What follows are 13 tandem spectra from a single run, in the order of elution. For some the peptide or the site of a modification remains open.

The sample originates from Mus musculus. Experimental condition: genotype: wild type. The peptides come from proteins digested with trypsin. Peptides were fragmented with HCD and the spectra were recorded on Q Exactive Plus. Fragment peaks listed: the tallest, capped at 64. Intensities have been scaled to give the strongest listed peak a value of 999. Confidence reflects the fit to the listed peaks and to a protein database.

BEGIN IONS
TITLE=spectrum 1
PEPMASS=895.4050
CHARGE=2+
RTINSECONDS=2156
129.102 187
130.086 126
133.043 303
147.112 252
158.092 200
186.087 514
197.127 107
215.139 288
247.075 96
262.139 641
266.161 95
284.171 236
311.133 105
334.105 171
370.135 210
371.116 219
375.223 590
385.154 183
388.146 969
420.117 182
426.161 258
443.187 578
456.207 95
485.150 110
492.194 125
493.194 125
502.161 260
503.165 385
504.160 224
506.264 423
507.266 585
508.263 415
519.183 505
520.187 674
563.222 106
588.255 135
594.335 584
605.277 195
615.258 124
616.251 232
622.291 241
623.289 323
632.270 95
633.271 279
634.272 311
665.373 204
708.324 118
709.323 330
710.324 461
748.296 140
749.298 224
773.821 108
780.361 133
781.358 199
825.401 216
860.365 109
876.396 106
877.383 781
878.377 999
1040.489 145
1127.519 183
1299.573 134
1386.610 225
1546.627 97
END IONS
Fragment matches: 147.11 [y1 +K] | 284.17 [y2 +H] | 594.34 [y5 +PNV] | 665.37 [y6 +A] | 825.40 [y7 +C(+57.02)] | 1040.49 [y9 +SQ] | 1127.52 [y10 +S] | 1299.57 [y12 +GN(+0.98)] | 1386.61 [y13 +S] | 1546.63 [y14 +C(+57.02)] | 773.82 [y14++] | 129.10 [y1-H2O] | 130.09 [y1-NH3] | 266.16 [y2-H2O] | 385.15 [b3-H2O] | 215.14 [a2] | 133.04 [imm(C(cam))]
Proposed sequence: EIC(+57.02)SGN(+0.98)SSQC(+57.02)APNVHK picked at isotope +1
Certainty: 0.90
Molecular formula: C70H113N23O28S2
Monoisotopic mass: 1787.7567 Da
Measured neutral mass: 1788.795 Da (M+1 peak)

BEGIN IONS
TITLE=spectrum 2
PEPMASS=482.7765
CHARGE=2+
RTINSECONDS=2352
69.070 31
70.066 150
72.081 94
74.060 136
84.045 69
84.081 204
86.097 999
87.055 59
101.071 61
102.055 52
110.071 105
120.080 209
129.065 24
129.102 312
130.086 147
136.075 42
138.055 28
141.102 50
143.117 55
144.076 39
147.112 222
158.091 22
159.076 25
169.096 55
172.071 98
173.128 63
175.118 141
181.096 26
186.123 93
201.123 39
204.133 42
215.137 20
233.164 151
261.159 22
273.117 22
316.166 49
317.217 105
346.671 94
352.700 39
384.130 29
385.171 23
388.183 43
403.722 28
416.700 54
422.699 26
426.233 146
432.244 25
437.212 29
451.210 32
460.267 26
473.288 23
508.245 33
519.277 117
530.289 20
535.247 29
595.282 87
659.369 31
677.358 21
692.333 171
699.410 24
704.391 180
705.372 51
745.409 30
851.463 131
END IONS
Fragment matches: 147.11 [y1 +K] | 317.22 [y3 +GL] | 432.24 [y4 +D] | 519.28 [y5 +S] | 704.39 [y6 +K(+57.02)] | 352.70 [y6++] | 851.46 [y7 +F] | 426.23 [y7++] | 261.16 [b2 +IF] | 129.10 [y1-H2O] | 130.09 [y1-NH3] | 233.16 [a2] | 388.18 [int. K(+57.02)SD] | 535.25 [int. FK(+57.02)SD] | 84.08 [imm(K-NH3)] | 86.10 [imm(L/I)] | 120.08 [imm(F)]
Proposed sequence: IFK(+57.02)SDGLK
Certainty: 0.75
Not ruled out: other (confidence 0.25)
Measured neutral mass: 963.538 Da

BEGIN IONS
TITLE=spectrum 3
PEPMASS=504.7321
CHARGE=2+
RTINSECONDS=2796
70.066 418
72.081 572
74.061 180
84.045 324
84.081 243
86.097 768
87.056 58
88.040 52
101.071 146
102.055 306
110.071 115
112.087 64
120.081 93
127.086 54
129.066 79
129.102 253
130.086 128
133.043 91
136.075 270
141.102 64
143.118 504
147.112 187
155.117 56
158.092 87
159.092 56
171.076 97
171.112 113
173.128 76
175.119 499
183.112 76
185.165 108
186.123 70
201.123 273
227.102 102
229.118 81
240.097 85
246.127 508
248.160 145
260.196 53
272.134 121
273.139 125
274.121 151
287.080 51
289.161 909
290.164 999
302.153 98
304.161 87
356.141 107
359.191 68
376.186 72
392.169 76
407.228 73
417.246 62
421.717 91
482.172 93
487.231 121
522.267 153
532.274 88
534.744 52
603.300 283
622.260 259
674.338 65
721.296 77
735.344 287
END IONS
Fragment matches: 175.12 [y1 +R] | 392.17 [y3 +GC(+57.02)] | 622.26 [y5 +TE] | 735.34 [y6 +I] | 274.12 [b2 +C(+57.02)L] | 158.09 [y1-NH3] | 133.04 [a1] | 246.13 [a2] | 74.06 [imm(T)] | 84.05 [imm(E-H2O)] | 86.10 [imm(L/I)] | 102.06 [imm(E)] | 112.09 [imm(R-NH3)]
Proposed sequence: C(+57.02)LITEGC(+57.02)R
Certainty: 0.55
Not ruled out: other (confidence 0.45)
Measured neutral mass: 1007.450 Da

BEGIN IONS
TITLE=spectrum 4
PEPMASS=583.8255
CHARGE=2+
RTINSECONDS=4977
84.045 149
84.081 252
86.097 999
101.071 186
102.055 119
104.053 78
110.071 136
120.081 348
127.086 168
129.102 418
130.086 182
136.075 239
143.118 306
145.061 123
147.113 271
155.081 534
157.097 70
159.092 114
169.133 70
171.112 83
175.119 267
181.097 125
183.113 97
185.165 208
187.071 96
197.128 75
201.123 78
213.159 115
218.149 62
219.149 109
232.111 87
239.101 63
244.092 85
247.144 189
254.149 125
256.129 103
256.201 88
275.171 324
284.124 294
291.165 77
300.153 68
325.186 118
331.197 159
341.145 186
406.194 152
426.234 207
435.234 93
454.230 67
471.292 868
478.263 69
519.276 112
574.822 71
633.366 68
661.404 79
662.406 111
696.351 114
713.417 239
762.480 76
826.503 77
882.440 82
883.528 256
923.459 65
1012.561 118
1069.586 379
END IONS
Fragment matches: 147.11 [y1 +K] | 218.15 [y2 +A] | 275.17 [y3 +G] | 471.29 [y5 +PV] | 713.42 [y7 +EL] | 826.50 [y8 +L] | 883.53 [y9 +G] | 1012.56 [y10 +E] | 1069.59 [y11 +G] | 155.08 [b2 +PG] | 284.12 [b3 +E] | 341.15 [b4 +G] | 454.23 [b5 +L] | 696.35 [b7 +EL] | 129.10 [y1-H2O] | 130.09 [y1-NH3] | 201.12 [y2-NH3] | 127.09 [a2] | 256.13 [a3] | 426.23 [a5] | 574.82 [precursor-H2O++] | 143.12 [int. GL-CO] | 157.10 [int. VG] | 169.13 [int. PV-CO] | 171.11 [int. GL] | 187.07 [int. GE] | 197.13 [int. PV] | 244.09 [int. GEG] | 254.15 [int. PVG] | 300.15 [int. EGL] | 325.19 [int. PVGA] | 84.05 [imm(E-H2O)] | 84.08 [imm(K-NH3)] | 86.10 [imm(L/I)] | 102.06 [imm(E)]
Proposed sequence: PGEGLELPVGAK
Certainty: 0.99
Molecular formula: C52H87N13O17
Monoisotopic mass: 1165.6343 Da
Mass error: +1.8 ppm
Measured neutral mass: 1165.636 Da

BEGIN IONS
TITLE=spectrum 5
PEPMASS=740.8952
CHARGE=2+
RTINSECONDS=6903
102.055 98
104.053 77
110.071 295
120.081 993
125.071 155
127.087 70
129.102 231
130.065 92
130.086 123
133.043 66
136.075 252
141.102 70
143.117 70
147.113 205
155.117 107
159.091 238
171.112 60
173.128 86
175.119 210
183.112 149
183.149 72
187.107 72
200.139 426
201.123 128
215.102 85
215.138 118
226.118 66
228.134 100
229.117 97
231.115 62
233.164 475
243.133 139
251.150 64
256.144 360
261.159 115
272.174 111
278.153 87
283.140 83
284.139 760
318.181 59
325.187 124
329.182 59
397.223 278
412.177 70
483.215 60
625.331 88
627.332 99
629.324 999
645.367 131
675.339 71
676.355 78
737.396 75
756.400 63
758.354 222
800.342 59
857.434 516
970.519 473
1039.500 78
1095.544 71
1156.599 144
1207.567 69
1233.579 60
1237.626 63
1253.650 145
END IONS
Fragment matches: 147.11 [y1 +K] | 629.32 [y6] | 857.43 [y8 +VE] | 970.52 [y9 +I] | 1156.60 [y10 +W] | 1253.65 [y11 +P] | 627.33 [y11++] | 228.13 [b2 +NL] | 325.19 [b3 +P] | 129.10 [y1-H2O] | 130.09 [y1-NH3] | 201.12 [y2-NH3] | 329.18 [y3-H2O] | 200.14 [a2] | 283.14 [int. PGQ] | 397.22 [int. LPW] | 625.33 [int. PWIVE] | 102.06 [imm(E)] | 159.09 [imm(W)]
Proposed sequence: NLPWIVEPGQEAK
Certainty: 0.99
Molecular formula: C68H105N17O20
Monoisotopic mass: 1479.7722 Da
Mass error: +2.5 ppm
Measured neutral mass: 1479.776 Da

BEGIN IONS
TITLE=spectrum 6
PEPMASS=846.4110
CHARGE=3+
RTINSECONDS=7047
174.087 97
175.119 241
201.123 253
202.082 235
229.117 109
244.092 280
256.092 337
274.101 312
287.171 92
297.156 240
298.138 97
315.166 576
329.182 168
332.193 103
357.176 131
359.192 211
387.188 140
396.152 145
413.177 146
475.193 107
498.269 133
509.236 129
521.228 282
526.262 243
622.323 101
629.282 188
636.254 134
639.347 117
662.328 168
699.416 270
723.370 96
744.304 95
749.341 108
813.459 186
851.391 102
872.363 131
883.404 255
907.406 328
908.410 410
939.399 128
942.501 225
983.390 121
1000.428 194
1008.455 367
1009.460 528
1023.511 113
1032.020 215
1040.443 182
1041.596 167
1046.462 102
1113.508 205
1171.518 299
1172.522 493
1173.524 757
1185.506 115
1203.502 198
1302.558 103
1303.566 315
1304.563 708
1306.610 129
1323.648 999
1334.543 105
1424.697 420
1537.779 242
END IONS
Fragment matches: 629.28 [y4] | 744.30 [y5 +D] | 872.36 [y6 +Q] | 1000.43 [y7 +Q] | 1113.51 [y8 +L] | 1323.65 [y10 +PL] | 662.33 [y10++] | 1032.02 [y18++] | 202.08 [b2 +NS] | 315.17 [b3 +L] | 475.19 [b4 +C(+57.02)] | 983.39 [y7-NH3] | 1306.61 [y10-NH3] | 1023.51 [y18-NH3++] | 297.16 [b3-H2O] | 298.14 [b3-NH3] | 174.09 [a2] | 287.17 [a3] | 413.18 [int. PSGGN] | 526.26 [int. PSGGNI]
Proposed sequence: NSLC(+57.02)PSGGNILTPLLQQDC(+57.02)H(+57.02)QK
Certainty: 0.20
Not ruled out: NSLC(+57.02)PSGGNILTPLLQQDC(+57.02)HQK(+57.02) (confidence 0.15); other (confidence 0.65)
Same sequence; the site is what is uncertain.
Measured neutral mass: 2536.211 Da

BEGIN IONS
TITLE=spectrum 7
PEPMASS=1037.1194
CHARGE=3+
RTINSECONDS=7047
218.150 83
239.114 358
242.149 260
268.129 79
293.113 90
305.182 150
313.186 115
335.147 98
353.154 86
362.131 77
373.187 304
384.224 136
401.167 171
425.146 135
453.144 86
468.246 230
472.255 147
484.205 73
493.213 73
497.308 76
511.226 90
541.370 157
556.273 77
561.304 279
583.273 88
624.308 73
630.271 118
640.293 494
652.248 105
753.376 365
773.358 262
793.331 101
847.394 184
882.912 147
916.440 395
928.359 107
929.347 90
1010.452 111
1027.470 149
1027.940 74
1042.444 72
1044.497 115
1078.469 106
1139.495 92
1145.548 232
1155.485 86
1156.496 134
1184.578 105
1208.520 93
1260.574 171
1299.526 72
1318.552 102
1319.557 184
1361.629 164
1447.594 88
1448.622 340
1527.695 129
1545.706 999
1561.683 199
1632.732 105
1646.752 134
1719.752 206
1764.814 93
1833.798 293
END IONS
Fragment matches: 218.15 [y2 +AK] | 305.18 [y3 +S] | 468.25 [y4 +Y] | 583.27 [y5 +N(+0.98)] | 640.29 [y6 +G] | 753.38 [y7 +L] | 916.44 [y8 +Y] | 1044.50 [y9 +Q] | 1145.55 [y10 +T] | 1260.57 [y11 +D] | 1361.63 [y12 +T] | 1545.71 [y14 +PS] | 773.36 [y14++] | 1646.75 [y15 +T] | 242.15 [b2 +LQ] | 313.19 [b3 +A] | 556.27 [b5 +QD] | 847.39 [b8 +SGF] | 1010.45 [b9 +Y] | 1139.50 [b10 +E] | 1299.53 [b11 +C(+57.02)] | 1027.47 [y9-NH3] | 1527.70 [y14-H2O] | 293.11 [int. YE] | 401.17 [int. PSTD] | 425.15 [int. C(+57.02)YT] | 453.14 [int. YEC(+57.02)] | 630.27 [int. PSTDTQ]
Proposed sequence: LQAQDSGFYEC(+57.02)YTPSTDTQYLGN(+0.98)YSAK picked at isotope +1
Certainty: 0.90
Molecular formula: C136H194N32O50S
Monoisotopic mass: 3107.3342 Da
Measured neutral mass: 3108.336 Da (M+1 peak)

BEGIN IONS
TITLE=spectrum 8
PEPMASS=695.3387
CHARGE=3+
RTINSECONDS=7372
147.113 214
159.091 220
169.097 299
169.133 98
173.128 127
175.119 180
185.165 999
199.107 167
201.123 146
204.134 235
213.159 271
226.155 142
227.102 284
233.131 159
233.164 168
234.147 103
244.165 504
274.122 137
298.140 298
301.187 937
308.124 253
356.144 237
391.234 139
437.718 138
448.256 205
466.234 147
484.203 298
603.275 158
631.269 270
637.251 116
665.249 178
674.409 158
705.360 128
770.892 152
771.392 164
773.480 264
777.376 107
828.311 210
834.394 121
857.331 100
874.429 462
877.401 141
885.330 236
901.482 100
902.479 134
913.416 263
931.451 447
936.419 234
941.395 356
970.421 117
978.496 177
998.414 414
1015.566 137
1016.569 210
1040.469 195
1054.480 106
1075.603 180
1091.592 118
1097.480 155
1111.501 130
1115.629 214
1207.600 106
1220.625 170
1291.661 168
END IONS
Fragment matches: 147.11 [y1 +K] | 244.17 [y2 +P] | 391.23 [y3 +F] | 705.36 [y5 +E(+57.02)Q] | 834.39 [y6 +E] | 931.45 [y7 +P] | 466.23 [y7++] | 1207.60 [y9 +YL] | 936.42 [y14++] | 213.16 [b2 +VL] | 877.40 [b7] | 1040.47 [b8 +Y] | 226.16 [y2-H2O] | 185.17 [a2]
Proposed sequence: VLGFC(+57.02)HYYLPEE(+57.02)QFPK
Certainty: 0.55
Not ruled out: VLGFC(+57.02)HYYLPEEQFPK(+57.02) (confidence 0.10); other (confidence 0.35)
Same sequence; the site is what is uncertain.
Measured neutral mass: 2082.994 Da

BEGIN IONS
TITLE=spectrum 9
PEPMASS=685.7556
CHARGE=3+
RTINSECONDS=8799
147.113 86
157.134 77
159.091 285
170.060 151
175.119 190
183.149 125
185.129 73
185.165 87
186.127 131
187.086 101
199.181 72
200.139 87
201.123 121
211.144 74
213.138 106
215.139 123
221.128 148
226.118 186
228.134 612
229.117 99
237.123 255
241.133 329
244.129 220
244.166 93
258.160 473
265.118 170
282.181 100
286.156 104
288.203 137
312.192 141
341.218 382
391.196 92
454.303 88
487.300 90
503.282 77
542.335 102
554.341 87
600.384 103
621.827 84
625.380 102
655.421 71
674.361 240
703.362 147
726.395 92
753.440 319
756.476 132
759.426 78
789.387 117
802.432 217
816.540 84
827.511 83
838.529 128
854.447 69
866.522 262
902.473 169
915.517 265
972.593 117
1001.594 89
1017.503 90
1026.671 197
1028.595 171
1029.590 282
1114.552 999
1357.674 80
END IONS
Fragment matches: nothing assigned
Proposed sequence: no reliable match
Measured neutral mass: 2054.245 Da

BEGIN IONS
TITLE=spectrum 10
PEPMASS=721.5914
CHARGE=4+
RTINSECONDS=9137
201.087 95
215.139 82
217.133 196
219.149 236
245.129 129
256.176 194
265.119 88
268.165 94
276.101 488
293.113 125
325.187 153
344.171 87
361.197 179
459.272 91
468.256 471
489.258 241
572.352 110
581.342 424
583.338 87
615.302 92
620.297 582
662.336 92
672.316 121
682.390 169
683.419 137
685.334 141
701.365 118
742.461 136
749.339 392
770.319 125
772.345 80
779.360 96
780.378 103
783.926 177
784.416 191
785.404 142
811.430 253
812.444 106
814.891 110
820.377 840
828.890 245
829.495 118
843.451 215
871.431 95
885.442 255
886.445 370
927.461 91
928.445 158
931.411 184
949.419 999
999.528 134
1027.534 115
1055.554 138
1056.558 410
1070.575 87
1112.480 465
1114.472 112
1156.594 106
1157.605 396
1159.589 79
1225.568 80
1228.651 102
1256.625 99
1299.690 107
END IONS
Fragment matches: 361.20 [y2 +WR] | 489.26 [y3 +Q] | 245.13 [y3++] | 620.30 [y4 +M] | 749.34 [y5 +E] | 820.38 [y6 +A] | 949.42 [y7 +E] | 1112.48 [y8 +Y] | 1225.57 [y9 +I] | 256.18 [b2 +RV] | 468.26 [b4 +PD] | 581.34 [b5 +I] | 682.39 [b6 +T] | 811.43 [b7 +E] | 672.32 [b12++] | 886.45 [b16++] | 344.17 [y2-NH3] | 931.41 [y7-H2O] | 201.09 [int. EA] | 215.14 [int. IT] | 265.12 [int. YE-CO] | 293.11 [int. YE]
Proposed sequence: RVPDITECKEGDVLCIYEAEMQWR
Certainty: 0.99
Molecular formula: C124H195N33O40S3
Monoisotopic mass: 2882.3401 Da
Mass error: -1.3 ppm
Measured neutral mass: 2882.336 Da

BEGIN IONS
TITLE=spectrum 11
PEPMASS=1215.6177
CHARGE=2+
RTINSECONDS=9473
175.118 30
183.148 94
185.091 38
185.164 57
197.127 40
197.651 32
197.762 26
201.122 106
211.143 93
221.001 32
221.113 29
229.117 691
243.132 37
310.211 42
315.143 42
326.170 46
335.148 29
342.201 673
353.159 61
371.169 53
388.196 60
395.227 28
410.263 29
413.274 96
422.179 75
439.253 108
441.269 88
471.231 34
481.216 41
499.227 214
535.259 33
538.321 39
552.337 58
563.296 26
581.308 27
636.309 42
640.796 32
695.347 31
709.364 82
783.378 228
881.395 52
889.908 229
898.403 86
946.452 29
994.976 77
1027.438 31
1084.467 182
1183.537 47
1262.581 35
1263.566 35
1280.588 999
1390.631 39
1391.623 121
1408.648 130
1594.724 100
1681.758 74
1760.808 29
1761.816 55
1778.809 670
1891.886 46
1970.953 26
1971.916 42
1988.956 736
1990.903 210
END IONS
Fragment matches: 175.12 [y1 +R] | 335.15 [y2 +C(+57.02)] | 422.18 [y3 +S] | 535.26 [y4 +L] | 636.31 [y5 +T] | 783.38 [y6 +F] | 898.40 [y7 +N(+0.98)] | 1027.44 [y8 +E] | 1084.47 [y9 +G] | 1183.54 [y10 +V] | 1280.59 [y11 +P] | 640.80 [y11++] | 1408.65 [y12 +Q] | 1594.72 [y13 +W] | 1681.76 [y14 +S] | 1778.81 [y15 +P] | 889.91 [y15++] | 1891.89 [y16 +L] | 946.45 [y16++] | 1988.96 [y17 +P] | 994.98 [y17++] | 229.12 [b2 +VE] | 342.20 [b3 +L] | 441.27 [b4 +V] | 538.32 [b5 +P] | 1262.58 [y11-H2O] | 1263.57 [y11-NH3] | 1390.63 [y12-H2O] | 1391.62 [y12-NH3] | 1760.81 [y15-H2O] | 1971.92 [y17-NH3] | 201.12 [a2] | 413.27 [a4] | 183.15 [int. PL-CO] | 185.09 [int. PS] | 197.13 [int. VP] | 211.14 [int. PL] | 243.13 [int. EL] | 310.21 [int. LVP] | 315.14 [int. WQ] | 353.16 [int. PSW-H2O] | 371.17 [int. PSW] | 395.23 [int. PLPS] | 439.25 [int. ELVP] | 499.23 [int. PSWQ] | 581.31 [int. PLPSW] | 695.35 [int. PSWQPV] | 709.36 [int. PLPSWQ] | 1761.82 [y15-H2O isotope]
Proposed sequence: VELVPLPSWQPVGEN(+0.98)FTLSC(+57.02)R picked at isotope +1
Certainty: 0.90
Molecular formula: C110H169N27O33S
Monoisotopic mass: 2428.2097 Da
Measured neutral mass: 2429.221 Da (M+1 peak)

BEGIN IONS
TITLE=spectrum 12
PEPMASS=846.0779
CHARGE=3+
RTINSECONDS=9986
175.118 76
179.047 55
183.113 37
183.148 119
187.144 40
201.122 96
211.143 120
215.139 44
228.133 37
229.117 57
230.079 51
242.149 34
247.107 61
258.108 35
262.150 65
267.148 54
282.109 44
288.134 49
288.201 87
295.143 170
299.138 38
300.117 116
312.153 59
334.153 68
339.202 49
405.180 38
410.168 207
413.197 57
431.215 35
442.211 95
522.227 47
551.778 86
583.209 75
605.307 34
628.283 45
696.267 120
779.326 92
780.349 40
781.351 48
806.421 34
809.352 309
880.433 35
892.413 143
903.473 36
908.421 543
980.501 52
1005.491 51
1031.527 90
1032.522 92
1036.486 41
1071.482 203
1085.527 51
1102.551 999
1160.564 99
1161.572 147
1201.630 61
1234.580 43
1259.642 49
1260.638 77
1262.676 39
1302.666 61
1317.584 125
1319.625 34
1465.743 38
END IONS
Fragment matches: 175.12 [y1 +R] | 262.15 [y2 +S] | 522.23 [y4 +ME] | 779.33 [y6 +QE] | 892.41 [y7 +I] | 1005.49 [y8 +L] | 1102.55 [y9 +P] | 551.78 [y9++] | 1201.63 [y10 +V] | 1302.67 [y11 +T] | 696.27 [b5] | 809.35 [b6 +L] | 405.18 [b6++] | 908.42 [b7 +V] | 1071.48 [b8 +Y] | 1085.53 [y9-NH3] | 1317.58 [b10-H2O] | 183.11 [int. TV-H2O] | 183.15 [int. PL-CO] | 201.12 [int. TV] | 211.14 [int. PL] | 242.15 [int. IQ] | 258.11 [int. QE]
Proposed sequence: (+57.02)-HGWEELVYYTVPLIQEMESR
Certainty: 0.40
Not ruled out: H(+57.02)GWEELVYYTVPLIQEMESR (confidence 0.25); other (confidence 0.35)
Same sequence; the site is what is uncertain.
Measured neutral mass: 2535.212 Da

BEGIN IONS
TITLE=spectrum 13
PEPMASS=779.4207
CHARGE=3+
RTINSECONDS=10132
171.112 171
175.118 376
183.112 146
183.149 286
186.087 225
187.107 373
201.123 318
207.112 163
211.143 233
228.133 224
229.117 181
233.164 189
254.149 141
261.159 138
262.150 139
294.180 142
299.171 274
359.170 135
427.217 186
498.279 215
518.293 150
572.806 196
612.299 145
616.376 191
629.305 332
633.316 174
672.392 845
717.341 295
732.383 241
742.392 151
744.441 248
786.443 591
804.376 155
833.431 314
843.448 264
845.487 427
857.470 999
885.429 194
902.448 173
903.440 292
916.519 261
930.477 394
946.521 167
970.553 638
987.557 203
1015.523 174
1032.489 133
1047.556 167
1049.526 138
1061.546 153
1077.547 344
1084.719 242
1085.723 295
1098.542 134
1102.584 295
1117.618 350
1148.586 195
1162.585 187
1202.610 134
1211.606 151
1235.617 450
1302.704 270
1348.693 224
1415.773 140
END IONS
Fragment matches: 672.39 [y6] | 786.44 [y7 +N] | 857.47 [y8 +A] | 970.55 [y9 +L] | 1117.62 [y10 +F] | 1302.70 [y12 +GQ] | 1415.77 [y13 +I] | 187.11 [b2 +SV] | 228.13 [int. IGG] | 299.17 [int. IGQ] | 427.22 [int. PTDL]
Proposed sequence: SVIGGMM(+15.99)AGVIGQFLANPTDLVK picked at isotope +2
Certainty: 0.50
Not ruled out: SVIGGM(+15.99)MAGVIGQFLANPTDLVK picked at isotope +2 (confidence 0.40)
Same sequence; the site is what is uncertain.
Measured neutral mass: 2335.240 Da (M+2 peak)